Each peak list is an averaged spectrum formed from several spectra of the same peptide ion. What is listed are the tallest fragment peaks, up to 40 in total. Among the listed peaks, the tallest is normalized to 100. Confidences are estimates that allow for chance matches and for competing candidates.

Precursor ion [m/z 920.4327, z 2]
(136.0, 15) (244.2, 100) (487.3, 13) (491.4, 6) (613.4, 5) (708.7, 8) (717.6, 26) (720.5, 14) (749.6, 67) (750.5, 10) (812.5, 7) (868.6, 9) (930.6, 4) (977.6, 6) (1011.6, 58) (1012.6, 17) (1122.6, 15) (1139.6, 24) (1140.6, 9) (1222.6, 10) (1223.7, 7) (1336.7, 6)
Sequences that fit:
* LNDPNM[+15.9949]QGSFESIFPK [highly likely, 90%]
Modifications: oxidation on M6
Calculated monoisotopic mass: 1838.8509 Da
Share of listed intensity explained: 78%
Residues whose order the peaks leave open: L1-D3, P4-M6, G8-F10, E11-S12, I13-F14, P15-K16
Ions assigned:
y2	244.2
y6	720.5
y9	1011.6
y10	1139.6
y13++	749.6
b12	1336.7
y4-NH3	487.3
y10-NH3	1122.6
b7-NH3	812.5
b8-H2O	868.6
y9 iso1	1012.6
y10 iso1	1140.6

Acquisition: Sample from Zea mays. These are HCD spectra. Fragments were measured at unit resolution, so match them within 0.5 m/z.